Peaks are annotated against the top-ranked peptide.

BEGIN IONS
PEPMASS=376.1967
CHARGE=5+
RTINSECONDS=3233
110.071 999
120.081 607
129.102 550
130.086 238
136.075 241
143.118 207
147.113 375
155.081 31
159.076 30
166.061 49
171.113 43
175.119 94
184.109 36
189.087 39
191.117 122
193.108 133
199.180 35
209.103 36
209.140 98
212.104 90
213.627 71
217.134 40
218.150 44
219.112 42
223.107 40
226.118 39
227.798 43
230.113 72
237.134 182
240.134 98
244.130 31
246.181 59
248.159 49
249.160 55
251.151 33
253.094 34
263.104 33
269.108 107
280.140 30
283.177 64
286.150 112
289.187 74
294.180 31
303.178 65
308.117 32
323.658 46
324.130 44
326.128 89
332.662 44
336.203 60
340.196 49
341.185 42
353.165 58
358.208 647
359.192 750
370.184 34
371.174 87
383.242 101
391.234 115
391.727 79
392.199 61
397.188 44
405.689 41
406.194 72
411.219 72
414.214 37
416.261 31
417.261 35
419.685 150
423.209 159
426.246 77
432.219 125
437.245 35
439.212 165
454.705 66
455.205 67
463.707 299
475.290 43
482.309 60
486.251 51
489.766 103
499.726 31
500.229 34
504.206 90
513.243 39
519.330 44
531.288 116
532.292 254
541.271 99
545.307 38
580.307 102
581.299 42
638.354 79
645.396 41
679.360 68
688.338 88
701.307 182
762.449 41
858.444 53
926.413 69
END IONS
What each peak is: 147.113 [y1] | 294.180 [y2] | 391.234 [y3] | 519.330 [y4] | 762.449 [y6] | 489.766 [y8^2] | 129.102 [y1-H2O] | 130.086 [y1-NH3] | 437.245 [y7-H2O^2] | 688.338 [y12-NH3^2] | 240.134 [b2-NH3] | 120.081 [b2-H2O^2] | 371.174 [b3-NH3]
Peptide call: QKMPEDGLSEDKKPFK (fairly high, 90%)
Elemental formula: C82H133N21O27S
Monoisotopic mass: 1875.9400 Da
Precursor error: +3.8 ppm
Explained intensity: 22%
Backbone bonds with an ion: 6 of 15
Source protein: Caldesmon 1 (Cald1, E9QA15)
Protein positions: 596-611
Organism: Mus musculus
Precursor neutral mass: 1875.947 Da
Further peaks fit a co-eluting peptide: HMGLFDHAAK (3+, m/z 376.18): 218.150 [y2] | 269.108 [b2] | 289.187 [y3] | 326.128 [b3] | 426.246 [y4] | 439.212 [b4] | 541.271 [y5] | 701.307 [b6] | 858.444 [y8]

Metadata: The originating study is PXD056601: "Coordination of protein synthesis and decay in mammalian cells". The biological material was derived from Mus musculus. The proteins underwent trypsin digestion. Acquisition: HCD on Orbitrap Exploris 480.